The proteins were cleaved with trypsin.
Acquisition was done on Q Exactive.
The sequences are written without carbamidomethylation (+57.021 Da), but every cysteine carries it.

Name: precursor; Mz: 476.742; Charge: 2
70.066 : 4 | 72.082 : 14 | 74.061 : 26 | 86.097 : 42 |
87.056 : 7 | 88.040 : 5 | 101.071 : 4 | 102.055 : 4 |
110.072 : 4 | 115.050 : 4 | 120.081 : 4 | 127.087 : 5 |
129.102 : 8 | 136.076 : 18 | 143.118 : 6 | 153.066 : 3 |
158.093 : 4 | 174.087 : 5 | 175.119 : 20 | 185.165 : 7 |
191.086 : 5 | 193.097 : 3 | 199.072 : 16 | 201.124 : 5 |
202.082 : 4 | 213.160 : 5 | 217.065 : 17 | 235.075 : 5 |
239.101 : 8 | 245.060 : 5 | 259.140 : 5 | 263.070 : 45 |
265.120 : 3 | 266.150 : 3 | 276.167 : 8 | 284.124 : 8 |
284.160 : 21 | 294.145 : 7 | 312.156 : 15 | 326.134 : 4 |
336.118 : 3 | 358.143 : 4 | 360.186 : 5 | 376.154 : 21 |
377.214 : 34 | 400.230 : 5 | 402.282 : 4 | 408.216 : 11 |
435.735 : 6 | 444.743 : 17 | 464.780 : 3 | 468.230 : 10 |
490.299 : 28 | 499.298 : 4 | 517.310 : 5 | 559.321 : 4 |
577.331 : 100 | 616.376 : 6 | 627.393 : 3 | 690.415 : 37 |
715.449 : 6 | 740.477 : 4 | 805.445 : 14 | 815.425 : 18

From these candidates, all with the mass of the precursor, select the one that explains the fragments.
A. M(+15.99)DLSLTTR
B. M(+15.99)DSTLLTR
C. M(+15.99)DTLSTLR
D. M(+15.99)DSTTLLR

Answer: A

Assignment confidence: high, 99%
Fragment annotation: 74.061 Imm-T, 86.097 Imm-L/I, 88.040 Imm-D, 158.093 y1-NH3, 175.119 y1, 199.072 b2-CH4SO, 201.124 int LS, 235.075 a2, 245.060 b2-H2O, 259.140 y2-NH3, 263.070 b2, 276.167 y2, 312.156 b3-CH4SO, 358.143 b3-H2O, 360.186 y3-NH3, 376.154 b3, 377.214 y3, 444.743 prec-CH4SO++, 468.230 prec-NH3++, 490.299 y4, 559.321 y5-H2O, 577.331 y5, 690.415 y6, 805.445 y7